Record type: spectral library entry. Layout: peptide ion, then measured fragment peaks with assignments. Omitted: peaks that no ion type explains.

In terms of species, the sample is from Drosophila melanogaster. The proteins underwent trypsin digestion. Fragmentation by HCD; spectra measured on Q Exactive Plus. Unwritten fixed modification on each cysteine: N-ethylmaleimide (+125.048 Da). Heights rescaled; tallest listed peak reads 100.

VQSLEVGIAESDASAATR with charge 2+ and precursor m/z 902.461
  175.119	4 <y1>
  201.123	7 <internal SL>
  211.108	9 <b2-NH3>
  228.134	33 <b2>
  276.167	4 <y2>
  297.156	11 <b3-H2O>
  312.155	5 <internal SLE-H2O>
  315.166	15 <b3>
  330.166	12 <internal SLE>
  342.202	4 <internal LEV>
  347.204	5 <y3>
  410.240	10 <b4-H2O>
  411.222	6 <b4-NH3>
  418.240	4 <y4>
  428.251	4 <b4>
  429.234	10 <internal SLEV>
  505.273	6 <y5>
  539.282	9 <b5-H2O>
  557.289	17 <b5>
  576.310	11 <y6>
  638.351	6 <b6-H2O>
  656.362	8 <b6>
  691.337	7 <y7>
  713.383	6 <b7>
  778.368	18 <y8>
  826.467	6 <b8>
  893.455	4 <precursor-H2O²⁺>
  893.949	7 <precursor-NH3²⁺>
  907.411	27 <y9>
  978.448	73 <y10>
  1091.534	16 <y11>
  1148.554	100 <y12>
  1247.623	42 <y13>
  1376.665	24 <y14>
  1489.747	6 <y15>
  1576.782	23 <y16>
Probability correct: 0.99

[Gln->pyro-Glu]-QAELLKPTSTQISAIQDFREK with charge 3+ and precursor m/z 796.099
  185.128	21 <internal AI>
  284.124	14 <a3>
  312.119	15 <b3>
  397.208	24 <a4>
  425.203	76 <b4>
  468.252	15 <y7²⁺>
  538.287	43 <b5>
  547.286	20 <y9²⁺>
  579.325	26 <y4>
  603.828	10 <y10²⁺>
  647.352	15 <b12²⁺>
  681.869	11 <b13-H2O²⁺>
  694.356	21 <y5>
  790.424	21 <precursor-NH3³⁺>
  822.410	63 <y6>
  852.442	12 <y15-NH3²⁺>
  860.948	100 <y15²⁺>
  917.484	14 <y7-H2O>
  924.998	40 <y16²⁺>
  935.492	62 <y7>
  951.518	11 <b9>
  981.540	13 <y17²⁺>
  1006.534	28 <y8>
  1093.565	72 <y9>
  1180.622	36 <b11>
  1206.649	18 <y10>
Probability correct: 0.90

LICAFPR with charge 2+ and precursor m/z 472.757
  70.066	10 <immonium P>
  86.097	100 <immonium L/I>
  120.081	7 <immonium F>
  175.119	3 <y1>
  199.181	60 <a2>
  227.176	13 <b2>
  255.145	5 <y2-NH3>
  272.106	3 <internal CA-CO>
  272.172	4 <y2>
  300.102	2 <internal CA>
  359.671	5 <y5²⁺>
  416.214	1 <y6²⁺>
  419.241	5 <y3>
  490.278	9 <y4>
  718.335	52 <y5>
  831.417	5 <y6>
Probability correct: 0.99

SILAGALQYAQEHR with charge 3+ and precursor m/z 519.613
  136.076	10 <immonium Y>
  157.134	8 <internal LA-CO>
  173.129	100 <a2>
  175.119	8 <y1>
  185.128	8 <internal LA>
  200.103	6 <internal AQ>
  201.123	37 <b2>
  242.150	14 <internal LQ>
  312.178	9 <y2>
  313.187	13 <internal ALQ>
  314.208	7 <b3>
  424.190	9 <y3-NH3>
  441.220	5 <y3>
  457.710	5 <y7-NH3²⁺>
  522.765	9 <y8²⁺>
  558.284	4 <y9²⁺>
  569.279	9 <y4>
  586.794	23 <y10²⁺>
  622.313	27 <y11²⁺>
  640.316	18 <y5>
  678.854	30 <y12²⁺>
  803.379	29 <y6>
  931.438	21 <y7>
  1044.522	8 <y8>
  1172.581	4 <y10>
Probability correct: 0.99